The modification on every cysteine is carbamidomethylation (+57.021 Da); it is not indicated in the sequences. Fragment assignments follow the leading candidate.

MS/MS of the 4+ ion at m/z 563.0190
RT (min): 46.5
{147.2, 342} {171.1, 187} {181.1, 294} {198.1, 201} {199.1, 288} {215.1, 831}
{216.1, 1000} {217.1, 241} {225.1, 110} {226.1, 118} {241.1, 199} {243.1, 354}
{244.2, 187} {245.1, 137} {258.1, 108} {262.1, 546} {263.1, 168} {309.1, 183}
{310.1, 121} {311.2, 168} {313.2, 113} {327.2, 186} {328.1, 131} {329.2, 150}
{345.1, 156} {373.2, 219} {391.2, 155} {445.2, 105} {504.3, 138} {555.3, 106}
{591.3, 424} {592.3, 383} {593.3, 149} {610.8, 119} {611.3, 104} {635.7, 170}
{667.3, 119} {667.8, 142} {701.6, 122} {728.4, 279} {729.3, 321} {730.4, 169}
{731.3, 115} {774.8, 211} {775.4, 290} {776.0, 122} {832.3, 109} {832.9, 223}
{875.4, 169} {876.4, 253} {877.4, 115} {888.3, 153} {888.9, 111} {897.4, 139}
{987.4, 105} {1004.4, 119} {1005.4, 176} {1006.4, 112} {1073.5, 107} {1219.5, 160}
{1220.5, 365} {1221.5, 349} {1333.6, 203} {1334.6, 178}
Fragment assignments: y1+ 147.2 | y2+ 262.1 | y3+ 391.2 | y4+ 504.3 | y5+ 591.3 | y6+ 728.4 | y7+ 875.4 | y8+ 1004.4 | y10+ 1220.5 | y10++ 610.8 | y11+ 1333.6 | y11++ 667.8 | y13++ 775.4 | y14++ 832.3 | y14+++ 555.3 | b2+ 243.1 | y3-H2O+ 373.2 | b2-H2O+ 225.1 | a2+ 215.1 | y10+ iso1 1221.5 | y11+ iso1 1334.6
Plausible peptides:
1) IESQENSKLSQ[+0.9840]EFHSLEDK (prob. 80%)
2) anything else (prob. 20%)
Neutral mass: 2248.047 Da

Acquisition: The peptides result from digestion with trypsin. MS2 fragmentation method: HCD. Expect fragment mass errors of up to 0.5 m/z.